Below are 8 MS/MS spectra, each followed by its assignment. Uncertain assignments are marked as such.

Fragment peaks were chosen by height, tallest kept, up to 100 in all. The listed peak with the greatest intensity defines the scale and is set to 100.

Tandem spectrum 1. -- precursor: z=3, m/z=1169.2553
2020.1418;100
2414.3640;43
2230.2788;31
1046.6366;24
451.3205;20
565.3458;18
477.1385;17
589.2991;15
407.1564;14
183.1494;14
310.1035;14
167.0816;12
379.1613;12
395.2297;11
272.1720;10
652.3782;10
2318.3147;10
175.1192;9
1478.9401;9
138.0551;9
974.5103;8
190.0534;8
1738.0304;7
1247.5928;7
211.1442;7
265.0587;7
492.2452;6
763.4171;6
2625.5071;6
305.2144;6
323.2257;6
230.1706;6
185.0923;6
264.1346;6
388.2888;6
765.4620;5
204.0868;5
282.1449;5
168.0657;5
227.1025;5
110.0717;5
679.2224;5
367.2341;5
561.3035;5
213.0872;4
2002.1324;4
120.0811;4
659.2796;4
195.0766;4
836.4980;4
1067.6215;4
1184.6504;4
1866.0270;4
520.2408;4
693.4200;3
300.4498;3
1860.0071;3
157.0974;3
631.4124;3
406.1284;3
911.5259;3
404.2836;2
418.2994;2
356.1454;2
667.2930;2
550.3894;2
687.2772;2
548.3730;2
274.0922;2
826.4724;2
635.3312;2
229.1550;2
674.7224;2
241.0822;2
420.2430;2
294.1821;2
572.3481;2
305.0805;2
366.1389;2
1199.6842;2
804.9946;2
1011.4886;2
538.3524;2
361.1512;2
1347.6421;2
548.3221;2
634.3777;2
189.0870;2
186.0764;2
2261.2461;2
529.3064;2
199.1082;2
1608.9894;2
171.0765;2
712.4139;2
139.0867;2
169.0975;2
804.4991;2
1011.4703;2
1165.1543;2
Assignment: [Acetyl]-M[Oxidation]DTPS[Phospho]PDPLPSPLPGEEEK[TMTpro]PLALSPPVPR (95%)
Modified residues: acetylation on the N-terminus, oxidation on M1, phosphorylation on S5 and a TMTpro tag on K19
Share of listed intensity explained: 59%
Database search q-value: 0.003
Fragment assignments: 175.12 y1, 272.17 y2, 565.35 y5, 652.38 y6, 765.46 y7, 836.50 y8, 1046.64 y10, 1478.94 y11, 804.50 y12++, 2020.14 y16, 2230.28 y18, 2414.36 y20, 190.05 b1, 305.08 b2, 406.13 b3, 548.32 y5-NH3, 2002.13 y16-H2O, 241.08 b2-CH4SO, 157.10 internal PS-CO, 167.08 internal PS-H2O, 183.15 internal PL-CO, 185.09 internal PS, 199.11 internal TP, 211.14 internal PL, 213.09 internal PD, 264.13 internal PSP-H2O, 265.06 internal PS[Phospho], 282.14 internal PSP, 294.18 internal PPV, 395.23 internal PLPS, 477.14 internal PS[Phospho]PD, 687.28 internal PS[Phospho]PDPL, 974.51 internal PGEEEK[TMTpro], 305.21 whole tag, 804.99 y12++ M+1

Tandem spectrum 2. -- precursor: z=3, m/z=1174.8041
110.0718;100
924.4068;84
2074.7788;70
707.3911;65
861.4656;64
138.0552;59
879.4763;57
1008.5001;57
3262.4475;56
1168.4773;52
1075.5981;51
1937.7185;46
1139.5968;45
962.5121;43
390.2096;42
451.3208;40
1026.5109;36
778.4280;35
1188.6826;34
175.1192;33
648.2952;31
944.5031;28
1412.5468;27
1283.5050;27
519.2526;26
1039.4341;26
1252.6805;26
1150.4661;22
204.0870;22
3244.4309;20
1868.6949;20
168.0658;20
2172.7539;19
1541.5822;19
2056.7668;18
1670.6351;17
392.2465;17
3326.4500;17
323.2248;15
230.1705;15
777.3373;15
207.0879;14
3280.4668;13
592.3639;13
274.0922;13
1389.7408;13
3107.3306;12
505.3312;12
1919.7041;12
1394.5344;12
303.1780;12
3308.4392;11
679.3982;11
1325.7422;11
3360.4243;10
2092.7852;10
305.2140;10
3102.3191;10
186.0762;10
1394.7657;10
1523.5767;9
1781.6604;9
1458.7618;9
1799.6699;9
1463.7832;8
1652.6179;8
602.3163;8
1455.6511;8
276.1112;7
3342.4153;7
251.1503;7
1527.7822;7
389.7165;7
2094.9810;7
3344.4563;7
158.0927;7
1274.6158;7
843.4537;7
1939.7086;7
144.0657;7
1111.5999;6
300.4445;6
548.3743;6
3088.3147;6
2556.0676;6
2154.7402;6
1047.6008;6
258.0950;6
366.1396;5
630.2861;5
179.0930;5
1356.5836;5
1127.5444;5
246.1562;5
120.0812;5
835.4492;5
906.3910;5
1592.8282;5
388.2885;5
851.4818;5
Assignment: [TMTpro]-SLSDATM[Oxidation]LIHS[Phospho]S[Phospho]EEEEDEDFEEESGAR (99%)
Modified residues: a TMTpro tag on the N-terminus, oxidation on M7, phosphorylation on S11 and phosphorylation on S12
Share of listed intensity explained: 64%
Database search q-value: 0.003
Fragment assignments: 175.12 y1, 246.16 y2, 303.18 y3, 390.21 y4, 519.25 y5, 648.30 y6, 777.34 y7, 924.41 y8, 1039.43 y9, 1168.48 y10, 1283.51 y11, 1412.55 y12, 1541.58 y13, 1670.64 y14, 1799.67 y15, 392.25 b1, 505.33 b2, 592.36 b3, 707.39 b4, 778.43 b5, 879.48 b6, 1026.51 b7, 1139.60 b8, 1252.68 b9, 1389.74 b10, 158.09 y1-NH3, 630.29 y6-H2O, 906.39 y8-H2O, 1150.47 y10-H2O, 1394.53 y12-H2O, 1523.58 y13-H2O, 1652.62 y14-H2O, 1781.66 y15-H2O, 1868.69 y16-H3PO4, 2172.75 y18-H3PO4, 861.47 b6-H2O, 962.51 b7-CH4SO, 1008.50 b7-H2O, 1075.60 b8-CH4SO, 1188.68 b9-CH4SO, 1325.74 b10-CH4SO, 1458.76 b11-H3PO4, 679.40 a4, 851.48 a6, 1111.60 a8, 251.15 internal IH, 110.07 Imm-H, 120.08 Imm-F, 305.21 whole tag

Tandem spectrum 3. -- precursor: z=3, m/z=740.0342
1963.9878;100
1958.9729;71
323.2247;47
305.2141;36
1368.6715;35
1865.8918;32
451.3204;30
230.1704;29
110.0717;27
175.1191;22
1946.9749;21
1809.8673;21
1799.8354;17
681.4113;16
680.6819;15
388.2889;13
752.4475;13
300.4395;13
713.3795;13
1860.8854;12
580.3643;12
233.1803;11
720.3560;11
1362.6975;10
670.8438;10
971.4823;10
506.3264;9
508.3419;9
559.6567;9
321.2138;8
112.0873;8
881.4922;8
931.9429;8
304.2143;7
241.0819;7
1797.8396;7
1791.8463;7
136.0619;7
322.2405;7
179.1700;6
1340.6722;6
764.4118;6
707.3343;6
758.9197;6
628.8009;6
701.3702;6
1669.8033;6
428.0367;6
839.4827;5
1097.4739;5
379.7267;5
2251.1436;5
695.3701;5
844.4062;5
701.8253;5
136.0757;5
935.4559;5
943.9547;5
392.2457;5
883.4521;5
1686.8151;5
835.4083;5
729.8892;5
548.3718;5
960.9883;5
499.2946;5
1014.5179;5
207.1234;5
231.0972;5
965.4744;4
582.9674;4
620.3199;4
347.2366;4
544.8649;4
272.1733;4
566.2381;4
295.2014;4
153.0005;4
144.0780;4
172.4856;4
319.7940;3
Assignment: [TMTpro]-YSRSSSS[Phospho]PTEATEK[TMTpro] (50%); [TMTpro]-YSRSSS[Phospho]SPTEATEK[TMTpro] (15%); [TMTpro]-YSRSS[Phospho]SSPTEATEK[TMTpro] (10%); [TMTpro]-YS[Phospho]RSSSSPTEATEK[TMTpro] (5%)
The peaks do not settle the modification site.
Fragment assignments for the leading candidate: 451.32 y1, 580.36 y2, 681.41 y3, 752.45 y4, 881.49 y5, 701.83 y10-H2O++, 620.32 b9-H3PO4++, 1368.67 b10-H3PO4, 720.36 b11-H3PO4++, 1669.80 b13-H3PO4, 835.41 b13-H3PO4++, 112.09 Imm-R-NH3, 136.08 Imm-Y, 305.21 whole tag

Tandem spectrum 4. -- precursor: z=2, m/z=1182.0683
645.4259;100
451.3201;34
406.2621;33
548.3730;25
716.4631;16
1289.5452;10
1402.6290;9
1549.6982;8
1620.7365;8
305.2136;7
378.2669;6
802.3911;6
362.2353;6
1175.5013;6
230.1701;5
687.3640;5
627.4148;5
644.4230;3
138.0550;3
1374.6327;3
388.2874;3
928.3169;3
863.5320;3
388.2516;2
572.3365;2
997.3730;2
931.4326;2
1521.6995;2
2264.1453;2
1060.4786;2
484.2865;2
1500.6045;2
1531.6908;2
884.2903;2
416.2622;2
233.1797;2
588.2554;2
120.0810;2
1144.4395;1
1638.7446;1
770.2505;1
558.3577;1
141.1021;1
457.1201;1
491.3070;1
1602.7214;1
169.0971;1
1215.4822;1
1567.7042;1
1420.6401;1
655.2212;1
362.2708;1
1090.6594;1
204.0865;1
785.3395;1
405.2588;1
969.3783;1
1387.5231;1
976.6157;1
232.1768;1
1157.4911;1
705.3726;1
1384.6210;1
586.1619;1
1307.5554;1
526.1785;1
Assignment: [TMTpro]-TPS[Phospho]DDEEDNLFAPPK[TMTpro] (95%); [TMTpro]-T[Phospho]PSDDEEDNLFAPPK[TMTpro] (5%)
The peaks do not settle the modification site.
Modified residues: a TMTpro tag on the N-terminus, phosphorylation on S3 and a TMTpro tag on K15
Share of listed intensity explained: 81%
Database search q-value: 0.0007
Fragment assignments for the leading candidate: 451.32 y1, 548.37 y2, 645.43 y3, 716.46 y4, 863.53 y5, 976.62 y6, 1090.66 y7, 406.26 b1, 785.34 b4, 1387.52 b9, 1500.60 b10, 627.41 y3-H2O, 572.34 b3-H3PO4, 687.36 b4-H3PO4, 802.39 b5-H3PO4, 931.43 b6-H3PO4, 1060.48 b7-H3PO4, 1175.50 b8-H3PO4, 1289.55 b9-H3PO4, 1402.63 b10-H3PO4, 1549.70 b11-H3PO4, 1620.74 b12-H3PO4, 378.27 a1, 141.10 internal AP-CO, 169.10 internal AP, 120.08 Imm-F, 305.21 whole tag

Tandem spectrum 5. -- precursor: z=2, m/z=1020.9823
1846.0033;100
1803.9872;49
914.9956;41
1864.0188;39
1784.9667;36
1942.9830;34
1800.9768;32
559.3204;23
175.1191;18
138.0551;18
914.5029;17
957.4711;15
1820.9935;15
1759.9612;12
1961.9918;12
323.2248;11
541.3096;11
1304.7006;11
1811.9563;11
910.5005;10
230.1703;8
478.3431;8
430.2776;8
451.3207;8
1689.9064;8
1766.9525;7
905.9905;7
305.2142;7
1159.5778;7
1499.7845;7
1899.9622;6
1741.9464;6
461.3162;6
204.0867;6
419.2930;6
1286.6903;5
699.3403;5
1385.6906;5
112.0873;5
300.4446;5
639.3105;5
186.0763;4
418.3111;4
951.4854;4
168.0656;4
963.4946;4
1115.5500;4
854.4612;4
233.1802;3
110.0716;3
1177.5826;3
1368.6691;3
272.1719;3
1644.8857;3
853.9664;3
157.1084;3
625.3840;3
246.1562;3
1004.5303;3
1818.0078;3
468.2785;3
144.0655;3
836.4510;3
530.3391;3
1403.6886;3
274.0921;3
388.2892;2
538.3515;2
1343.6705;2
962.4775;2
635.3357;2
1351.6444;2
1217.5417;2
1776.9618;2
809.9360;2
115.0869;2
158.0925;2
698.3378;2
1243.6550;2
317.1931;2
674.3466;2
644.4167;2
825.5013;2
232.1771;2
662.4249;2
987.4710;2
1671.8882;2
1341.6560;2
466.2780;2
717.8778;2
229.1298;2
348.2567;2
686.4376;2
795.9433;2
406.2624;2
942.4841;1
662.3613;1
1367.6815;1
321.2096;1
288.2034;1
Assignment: [TMTpro]-RS[Phospho]RPTS[Phospho]FADELAAR (55%); [TMTpro]-RS[Phospho]RPT[Phospho]SFADELAAR (35%)
The peaks do not settle the modification site.
Fragment assignments for the leading candidate: 175.12 y1, 246.16 y2, 317.19 y3, 430.28 y4, 559.32 y5, 674.35 y6, 461.32 b1, 157.11 y1-H2O, 158.09 y1-NH3, 229.13 y2-NH3, 541.31 y5-H2O, 1159.58 y11-H3PO4, 530.34 b2-H3PO4, 686.44 b3-H3PO4, 112.09 Imm-R-NH3, 305.21 whole tag

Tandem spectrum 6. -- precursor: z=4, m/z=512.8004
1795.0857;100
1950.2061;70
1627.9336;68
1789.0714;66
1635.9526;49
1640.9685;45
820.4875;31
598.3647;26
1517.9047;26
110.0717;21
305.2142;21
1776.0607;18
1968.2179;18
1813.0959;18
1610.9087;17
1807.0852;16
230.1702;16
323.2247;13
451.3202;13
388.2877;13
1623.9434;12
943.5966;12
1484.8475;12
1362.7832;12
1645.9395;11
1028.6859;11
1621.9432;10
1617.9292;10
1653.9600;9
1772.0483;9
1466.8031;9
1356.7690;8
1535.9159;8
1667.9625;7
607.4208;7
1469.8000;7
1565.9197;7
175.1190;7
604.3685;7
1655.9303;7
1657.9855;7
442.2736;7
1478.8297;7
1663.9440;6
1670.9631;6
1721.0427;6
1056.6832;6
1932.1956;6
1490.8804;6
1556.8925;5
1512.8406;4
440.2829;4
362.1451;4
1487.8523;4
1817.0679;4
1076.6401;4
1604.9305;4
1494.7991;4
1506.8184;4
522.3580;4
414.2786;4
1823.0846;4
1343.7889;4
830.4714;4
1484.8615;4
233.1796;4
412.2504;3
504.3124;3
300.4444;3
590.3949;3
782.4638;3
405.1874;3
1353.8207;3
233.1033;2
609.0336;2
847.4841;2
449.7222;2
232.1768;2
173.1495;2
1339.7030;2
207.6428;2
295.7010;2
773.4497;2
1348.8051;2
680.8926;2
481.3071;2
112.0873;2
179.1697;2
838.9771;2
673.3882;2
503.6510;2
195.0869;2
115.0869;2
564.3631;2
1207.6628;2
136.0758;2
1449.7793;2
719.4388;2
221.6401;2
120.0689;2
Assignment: [TMTpro]-HK[TMTpro]S[Phospho]LASERK[TMTpro] (90%)
Modified residues: a TMTpro tag on the N-terminus, a TMTpro tag on K2, phosphorylation on S3 and a TMTpro tag on K9
Share of listed intensity explained: 11%
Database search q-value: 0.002
Fragment assignments: 451.32 y1, 607.42 y2, 412.25 y4++, 504.31 y6++, 442.27 b1, 221.64 b1++, 590.39 y2-NH3, 295.70 y2-NH3++, 719.44 y3-NH3, 1076.64 y7-H3PO4, 943.60 b3-H3PO4, 1056.68 b4-H3PO4, 564.36 b5-H3PO4++, 1343.79 b7-H3PO4, 414.28 a1, 110.07 Imm-H, 112.09 Imm-R-NH3, 305.21 whole tag

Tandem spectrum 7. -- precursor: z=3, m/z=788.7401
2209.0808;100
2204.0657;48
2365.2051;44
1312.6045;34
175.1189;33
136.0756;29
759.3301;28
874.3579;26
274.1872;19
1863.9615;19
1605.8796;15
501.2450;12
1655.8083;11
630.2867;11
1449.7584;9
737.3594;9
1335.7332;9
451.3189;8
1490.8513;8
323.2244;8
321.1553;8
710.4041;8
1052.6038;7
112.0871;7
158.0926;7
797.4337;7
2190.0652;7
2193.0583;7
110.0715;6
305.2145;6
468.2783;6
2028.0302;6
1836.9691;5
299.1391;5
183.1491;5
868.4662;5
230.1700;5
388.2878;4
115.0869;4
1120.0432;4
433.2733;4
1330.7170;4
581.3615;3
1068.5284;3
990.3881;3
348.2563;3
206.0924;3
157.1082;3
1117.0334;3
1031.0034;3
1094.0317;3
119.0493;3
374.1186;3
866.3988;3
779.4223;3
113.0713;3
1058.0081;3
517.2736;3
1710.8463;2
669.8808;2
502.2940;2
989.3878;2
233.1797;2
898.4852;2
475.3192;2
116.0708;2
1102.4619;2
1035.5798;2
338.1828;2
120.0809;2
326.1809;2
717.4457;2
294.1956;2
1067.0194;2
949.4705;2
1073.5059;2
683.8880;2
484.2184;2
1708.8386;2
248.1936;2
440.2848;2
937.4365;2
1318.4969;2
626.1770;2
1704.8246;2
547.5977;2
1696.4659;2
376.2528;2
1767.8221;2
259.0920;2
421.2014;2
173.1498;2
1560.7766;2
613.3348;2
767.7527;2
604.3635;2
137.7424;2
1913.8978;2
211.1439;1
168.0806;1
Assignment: [TMTpro]-YLESVRPLLDDEEYYR (99%)
Modified residues: a TMTpro tag on the N-terminus
Share of listed intensity explained: 40%
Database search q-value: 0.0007
Fragment assignments: 175.12 y1, 338.18 y2, 501.25 y3, 630.29 y4, 759.33 y5, 874.36 y6, 989.39 y7, 1102.46 y8, 1312.60 y10, 468.28 b1, 581.36 b2, 710.40 b3, 797.43 b4, 1052.60 b6, 1490.85 b10, 1605.88 b11, 1863.96 b13, 157.11 y1-H2O, 158.09 y1-NH3, 321.16 y2-NH3, 484.22 y3-NH3, 779.42 b4-H2O, 1035.58 b6-NH3, 440.28 a1, 374.12 internal DEE, 112.09 Imm-R-NH3, 136.08 Imm-Y, 305.21 whole tag

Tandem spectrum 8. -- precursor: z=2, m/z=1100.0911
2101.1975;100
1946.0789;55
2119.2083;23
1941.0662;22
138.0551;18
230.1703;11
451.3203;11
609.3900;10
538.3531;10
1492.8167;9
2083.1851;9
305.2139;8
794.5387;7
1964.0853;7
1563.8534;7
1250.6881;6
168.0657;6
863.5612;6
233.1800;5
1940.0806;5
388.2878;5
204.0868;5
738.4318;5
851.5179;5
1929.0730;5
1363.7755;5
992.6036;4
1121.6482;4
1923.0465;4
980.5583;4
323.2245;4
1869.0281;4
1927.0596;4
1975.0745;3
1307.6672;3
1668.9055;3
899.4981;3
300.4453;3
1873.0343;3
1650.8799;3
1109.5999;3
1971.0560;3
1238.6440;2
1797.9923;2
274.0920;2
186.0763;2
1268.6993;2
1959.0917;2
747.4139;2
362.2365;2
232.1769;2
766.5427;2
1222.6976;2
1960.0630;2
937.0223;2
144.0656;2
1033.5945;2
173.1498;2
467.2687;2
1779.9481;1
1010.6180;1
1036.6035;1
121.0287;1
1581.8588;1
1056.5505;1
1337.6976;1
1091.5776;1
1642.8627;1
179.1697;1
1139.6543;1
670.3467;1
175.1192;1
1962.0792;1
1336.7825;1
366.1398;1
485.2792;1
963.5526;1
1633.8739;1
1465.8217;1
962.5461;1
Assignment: [TMTpro]-GK[TMTpro]S[Phospho]EEELEASK[TMTpro] (99%)
Modified residues: a TMTpro tag on the N-terminus, a TMTpro tag on K2, phosphorylation on S3 and a TMTpro tag on K11
Share of listed intensity explained: 25%
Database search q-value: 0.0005
Fragment assignments: 451.32 y1, 538.35 y2, 609.39 y3, 738.43 y4, 851.52 y5, 980.56 y6, 1109.60 y7, 1238.64 y8, 362.24 b1, 794.54 b2, 962.55 y6-H2O, 1307.67 y9-H3PO4, 863.56 b3-H3PO4, 992.60 b4-H3PO4, 1121.65 b5-H3PO4, 1250.69 b6-H3PO4, 1363.78 b7-H3PO4, 1492.82 b8-H3PO4, 1563.85 b9-H3PO4, 1650.88 b10-H3PO4, 766.54 a2, 1091.58 prec-NH3++, 305.21 whole tag, 963.55 y6-H2O M+1

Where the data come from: The biological material was derived from Homo sapiens. Peptides were generated by digestion with trypsin. Instrument: Q Exactive HF-X. Fragment peaks have been charge-reduced to 1+ wherever their charge could be determined.